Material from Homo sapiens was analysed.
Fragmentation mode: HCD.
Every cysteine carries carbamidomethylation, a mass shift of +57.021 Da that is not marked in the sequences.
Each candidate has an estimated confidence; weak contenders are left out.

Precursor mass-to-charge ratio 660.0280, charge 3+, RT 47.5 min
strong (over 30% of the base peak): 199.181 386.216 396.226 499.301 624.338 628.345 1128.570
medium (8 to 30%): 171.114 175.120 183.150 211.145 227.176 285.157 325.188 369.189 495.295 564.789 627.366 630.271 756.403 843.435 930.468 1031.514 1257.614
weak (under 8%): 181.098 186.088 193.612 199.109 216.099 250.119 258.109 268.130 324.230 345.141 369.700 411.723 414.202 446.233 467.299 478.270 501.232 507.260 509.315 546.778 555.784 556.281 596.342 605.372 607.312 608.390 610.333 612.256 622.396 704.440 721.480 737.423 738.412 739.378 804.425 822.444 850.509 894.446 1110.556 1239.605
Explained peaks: internal AV at 171.114, y_1 at 175.120, internal PT-H2O at 181.098, internal LP-CO at 183.150, internal NA at 186.088, y_3(2+) at 193.612, internal PT at 199.109, a_2 at 199.181, internal LP at 211.145, internal SQ at 216.099, b_2 at 227.176, internal QQ[+0.9840] at 258.109, internal NAV at 285.157, b_3 at 324.230, internal PIN at 325.188, internal SQQ[+0.9840] at 345.141, y_3-NH3 at 369.189, y_3 at 386.216, internal PINA at 396.226, internal NAVE at 414.202, internal PINAV at 495.295, y_4 at 499.301, internal PTSSQ at 501.232, y_9-H2O(2+) at 507.260, y_10-H2O(2+) at 555.784, y_10-NH3(2+) at 556.281, y_10(2+) at 564.789, b_6-NH3 at 605.372, b_6 at 622.396, internal PINAVE at 624.338, y_5 at 628.345, b_7-NH3 at 704.440, y_6-NH3 at 739.378, y_6 at 756.403, y_7 at 843.435, b_8 at 850.509, y_8 at 930.468, y_9 at 1031.514, y_10-H2O at 1110.556, y_10 at 1128.570, y_11-H2O at 1239.605, y_11 at 1257.614
Proposed peptide: LLPINAVEPTSSQQ[+0.9840]IPNR, probability 0.85; LLPINAVEPTSSQ[+0.9840]QIPNR, probability 0.15
Molecular formula: C86H144N24O29 | Calculated mass: 1977.0531 Da | Explained intensity: 85% | Species: Homo sapiens | Neutral mass: 1977.062 Da